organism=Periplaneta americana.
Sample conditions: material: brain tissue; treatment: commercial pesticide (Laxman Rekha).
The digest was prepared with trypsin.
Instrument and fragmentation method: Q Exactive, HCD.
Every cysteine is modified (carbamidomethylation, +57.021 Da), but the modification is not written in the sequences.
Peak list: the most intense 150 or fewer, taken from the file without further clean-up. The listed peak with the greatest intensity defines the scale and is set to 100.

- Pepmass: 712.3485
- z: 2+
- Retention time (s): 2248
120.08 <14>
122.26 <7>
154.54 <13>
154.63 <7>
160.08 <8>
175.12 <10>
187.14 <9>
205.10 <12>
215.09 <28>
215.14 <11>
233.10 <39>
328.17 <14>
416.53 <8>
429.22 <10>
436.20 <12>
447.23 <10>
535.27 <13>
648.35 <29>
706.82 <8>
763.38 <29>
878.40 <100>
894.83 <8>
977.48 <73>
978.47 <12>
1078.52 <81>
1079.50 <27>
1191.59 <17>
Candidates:
* MTLTVDDIVCTR (confidence 99%)
Cleavages seen: 9 of 11
Protein match: Fatty acid-binding protein, muscle (Q1M0X8)
Precursor neutral mass: 1422.682 Da
Fragment ions: [(878.40, "y7"), (1078.52, "y9"), (977.48, "y8"), (233.10, "b2"), (648.35, "y5"), (763.38, "y6"), (215.09, "b2-H2O"), (1191.59, "y10"), (328.17, "b3-H2O"), (535.27, "y4"), (978.47, "y8 isotope"), (436.20, "y3"), (205.10, "a2"), (215.14, "internal TL"), (175.12, "y1"), (447.23, "b4"), (429.22, "b4-H2O"), (187.14, "internal TL-CO")]